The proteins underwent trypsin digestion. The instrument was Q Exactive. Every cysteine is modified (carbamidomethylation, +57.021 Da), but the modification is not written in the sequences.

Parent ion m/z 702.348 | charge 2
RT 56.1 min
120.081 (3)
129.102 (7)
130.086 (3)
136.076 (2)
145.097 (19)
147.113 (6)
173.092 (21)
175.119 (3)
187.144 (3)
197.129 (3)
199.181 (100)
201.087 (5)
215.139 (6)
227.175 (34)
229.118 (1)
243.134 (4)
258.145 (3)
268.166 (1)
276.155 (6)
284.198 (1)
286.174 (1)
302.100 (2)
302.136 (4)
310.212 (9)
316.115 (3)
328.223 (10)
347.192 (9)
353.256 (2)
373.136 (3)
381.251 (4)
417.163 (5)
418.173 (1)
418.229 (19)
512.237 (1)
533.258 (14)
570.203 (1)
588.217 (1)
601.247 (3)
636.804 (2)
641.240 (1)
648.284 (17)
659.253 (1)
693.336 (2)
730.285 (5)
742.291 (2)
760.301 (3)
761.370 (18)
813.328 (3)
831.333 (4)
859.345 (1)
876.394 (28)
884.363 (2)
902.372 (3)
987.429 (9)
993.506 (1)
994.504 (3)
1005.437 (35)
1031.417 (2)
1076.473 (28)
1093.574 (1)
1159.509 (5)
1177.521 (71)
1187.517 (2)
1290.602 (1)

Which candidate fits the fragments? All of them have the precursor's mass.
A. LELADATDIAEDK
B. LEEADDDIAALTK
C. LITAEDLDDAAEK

C, which is LITAEDLDDAAEK.

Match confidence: confident
Ion assignments:
129.102,y1-H2O
130.086,y1-NH3
145.097,internal TA-CO
147.113,y1
173.092,internal TA
187.144,internal IT-CO
197.129,internal IT-H2O
199.181,a2
201.087,internal AE
215.139,internal IT
227.175,b2
229.118,internal DL
258.145,y2-H2O
268.166,internal ITA-H2O
276.155,y2
286.174,internal ITA
302.100,internal DDA
302.136,internal TAE
310.212,b3-H2O
316.115,internal AED
328.223,b3
347.192,y3
373.136,internal DDAA
381.251,b4-H2O
417.163,internal TAED
418.229,y4
533.258,y5
636.804,y12-H2O²⁺
648.284,y6
693.336,prec-H2O²⁺
761.370,y7
876.394,y8
987.429,y9-H2O
1005.437,y9
1076.473,y10
1159.509,y11-H2O
1177.521,y11
1290.602,y12